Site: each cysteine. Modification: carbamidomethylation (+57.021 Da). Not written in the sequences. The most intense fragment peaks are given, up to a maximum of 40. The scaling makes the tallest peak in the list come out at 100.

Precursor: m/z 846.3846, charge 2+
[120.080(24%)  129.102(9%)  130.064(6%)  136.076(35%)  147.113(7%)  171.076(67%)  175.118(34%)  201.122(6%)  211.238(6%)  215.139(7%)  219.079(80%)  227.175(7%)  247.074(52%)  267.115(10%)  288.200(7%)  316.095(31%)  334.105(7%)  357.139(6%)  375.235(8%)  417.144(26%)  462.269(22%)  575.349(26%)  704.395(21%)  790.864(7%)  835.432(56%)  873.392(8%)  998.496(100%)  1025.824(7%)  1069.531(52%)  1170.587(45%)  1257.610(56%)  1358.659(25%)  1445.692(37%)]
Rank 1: DMSTSTAYMELSSLR
Estimated probability: 99%
Alternatives: none in contention
Calculated mass: 1690.7542 Da
Precursor mass error: +0.3 ppm
Bond coverage: 13 of 14
Protein: Immunoglobulin heavy variable 1-58 (IGHV1-58, A0A0C4DH39)
Protein's organism: Homo sapiens
Observed mass: 1690.755 Da
Stretches of unproven order: D1-M2
Identified fragments:
| m/z | ion |
|---|---|
| 136.076 | imm(Y) |
| 175.118 | y1 |
| 201.122 | internal LS |
| 219.079 | a2 |
| 247.074 | b2 |
| 288.200 | y2 |
| 316.095 | b3-H2O |
| 334.105 | b3 |
| 375.235 | y3 |
| 417.144 | b4-H2O |
| 462.269 | y4 |
| 575.349 | y5 |
| 704.395 | y6 |
| 835.432 | y7 |
| 998.496 | y8 |
| 1069.531 | y9 |
| 1170.587 | y10 |
| 1257.610 | y11 |
| 1358.659 | y12 |
| 1445.692 | y13 |

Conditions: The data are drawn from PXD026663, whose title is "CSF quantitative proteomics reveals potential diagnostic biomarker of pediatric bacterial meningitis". Organism: Homo sapiens. Enzyme used for proteolysis: trypsin. Tandem mass spectra were obtained on Q Exactive. These are deconvoluted peaks, so an ion of higher charge, the precursor included, can appear at its 1+ m/z.